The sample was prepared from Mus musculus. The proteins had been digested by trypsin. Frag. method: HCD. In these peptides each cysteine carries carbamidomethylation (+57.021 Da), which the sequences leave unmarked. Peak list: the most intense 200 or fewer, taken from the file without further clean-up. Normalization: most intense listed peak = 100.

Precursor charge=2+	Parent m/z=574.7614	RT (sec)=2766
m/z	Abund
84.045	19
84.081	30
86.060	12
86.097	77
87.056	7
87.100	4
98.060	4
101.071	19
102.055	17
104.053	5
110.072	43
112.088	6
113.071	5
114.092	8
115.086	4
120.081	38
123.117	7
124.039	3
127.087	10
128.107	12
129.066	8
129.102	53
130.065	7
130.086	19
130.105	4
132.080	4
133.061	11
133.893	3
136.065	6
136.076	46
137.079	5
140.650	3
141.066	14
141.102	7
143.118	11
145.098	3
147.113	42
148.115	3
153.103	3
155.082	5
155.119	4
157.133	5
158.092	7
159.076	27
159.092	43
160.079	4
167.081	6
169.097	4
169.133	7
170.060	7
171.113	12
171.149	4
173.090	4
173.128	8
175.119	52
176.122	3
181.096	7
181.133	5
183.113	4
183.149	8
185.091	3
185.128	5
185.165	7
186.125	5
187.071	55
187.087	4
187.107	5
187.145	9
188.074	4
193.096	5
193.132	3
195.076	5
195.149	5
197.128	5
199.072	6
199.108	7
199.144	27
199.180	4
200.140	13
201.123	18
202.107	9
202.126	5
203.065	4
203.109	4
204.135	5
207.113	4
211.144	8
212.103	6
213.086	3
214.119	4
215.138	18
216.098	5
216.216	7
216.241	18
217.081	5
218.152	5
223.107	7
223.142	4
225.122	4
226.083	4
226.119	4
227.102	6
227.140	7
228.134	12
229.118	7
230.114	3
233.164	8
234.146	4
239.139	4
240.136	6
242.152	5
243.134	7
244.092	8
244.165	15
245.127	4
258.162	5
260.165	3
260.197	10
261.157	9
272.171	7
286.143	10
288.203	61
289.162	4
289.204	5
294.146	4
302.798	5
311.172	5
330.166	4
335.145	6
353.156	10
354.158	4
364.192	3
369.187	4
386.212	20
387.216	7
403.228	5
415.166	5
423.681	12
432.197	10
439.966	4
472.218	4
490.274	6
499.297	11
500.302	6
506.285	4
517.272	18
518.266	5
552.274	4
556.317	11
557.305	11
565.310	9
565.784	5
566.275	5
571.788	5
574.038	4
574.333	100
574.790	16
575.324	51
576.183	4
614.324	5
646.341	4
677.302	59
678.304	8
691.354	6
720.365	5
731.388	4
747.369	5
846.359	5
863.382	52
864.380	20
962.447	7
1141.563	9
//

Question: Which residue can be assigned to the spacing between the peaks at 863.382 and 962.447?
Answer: Peak-to-peak difference 99.065; matches valine (V), residue mass 99.068.

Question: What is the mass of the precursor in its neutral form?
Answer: 1147.508 Da; that is (m/z − 1.00728) times 2.

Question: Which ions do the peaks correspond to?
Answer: [(86.097, "imm L/I"), (288.203, "y2"), (677.302, "y5"), (187.071, "b2"), (863.382, "y6"), (175.119, "y1"), (159.092, "imm W"), (159.076, "a2"), (864.380, "y6 isotope"), (84.045, "imm E-H2O"), (517.272, "y4"), (102.055, "imm E"), (423.681, "y6-NH3++"), (432.197, "y6++"), (286.143, "b3"), (678.304, "y5 isotope"), (87.056, "imm N"), (158.092, "y1-NH3"), (962.447, "y7"), (112.088, "imm R-NH3"), (846.359, "y6-NH3"), (289.204, "y2 isotope"), (403.228, "y3"), (87.100, "imm L/I isotope"), (472.218, "b4"), (576.183, "internal-WCND"), (160.079, "a2 isotope"), (176.122, "y1 isotope")]

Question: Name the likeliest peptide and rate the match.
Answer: GEVWCNDIR
Probability: 0.99